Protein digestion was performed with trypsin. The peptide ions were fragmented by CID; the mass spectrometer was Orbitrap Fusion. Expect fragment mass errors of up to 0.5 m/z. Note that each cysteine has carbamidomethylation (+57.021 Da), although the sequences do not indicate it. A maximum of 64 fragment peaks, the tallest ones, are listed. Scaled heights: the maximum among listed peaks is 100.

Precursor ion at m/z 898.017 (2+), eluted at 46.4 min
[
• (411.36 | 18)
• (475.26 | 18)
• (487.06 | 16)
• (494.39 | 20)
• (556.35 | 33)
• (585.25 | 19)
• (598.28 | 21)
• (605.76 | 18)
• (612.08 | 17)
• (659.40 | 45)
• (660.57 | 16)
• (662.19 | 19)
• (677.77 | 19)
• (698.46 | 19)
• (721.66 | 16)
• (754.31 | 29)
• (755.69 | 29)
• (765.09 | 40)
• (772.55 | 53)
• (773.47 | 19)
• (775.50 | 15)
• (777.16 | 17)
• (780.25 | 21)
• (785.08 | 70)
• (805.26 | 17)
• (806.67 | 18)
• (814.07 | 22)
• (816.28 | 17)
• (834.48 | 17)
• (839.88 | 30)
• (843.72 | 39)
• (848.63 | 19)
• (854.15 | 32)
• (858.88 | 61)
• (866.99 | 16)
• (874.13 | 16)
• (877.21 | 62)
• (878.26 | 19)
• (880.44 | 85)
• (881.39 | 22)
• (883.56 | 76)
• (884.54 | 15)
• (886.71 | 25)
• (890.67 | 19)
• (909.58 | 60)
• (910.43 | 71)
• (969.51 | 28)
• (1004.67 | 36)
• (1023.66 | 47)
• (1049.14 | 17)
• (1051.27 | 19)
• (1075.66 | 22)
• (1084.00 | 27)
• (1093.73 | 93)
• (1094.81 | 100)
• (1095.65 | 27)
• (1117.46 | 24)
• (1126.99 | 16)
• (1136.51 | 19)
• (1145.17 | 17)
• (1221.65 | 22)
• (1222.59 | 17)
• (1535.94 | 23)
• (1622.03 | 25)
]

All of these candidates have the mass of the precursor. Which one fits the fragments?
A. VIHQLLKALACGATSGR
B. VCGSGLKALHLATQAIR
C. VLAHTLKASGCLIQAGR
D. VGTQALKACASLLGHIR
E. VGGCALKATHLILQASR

Candidate B. Matched b and y ion counts: 2 for A, 12 for B, 3 for C, 4 for D and 3 for E.

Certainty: confident, 99%
Peak identities: b(6)-H2O 556.35 | y(6) 659.40 | y(6) 13C 660.57 | y(7) 772.55 | b(8) 773.47 | y(16)^2 848.63 | y(8) 909.58 | b(10) 1023.66 | y(10)-H2O 1075.66 | y(10) 1093.73 | y(15) 1535.94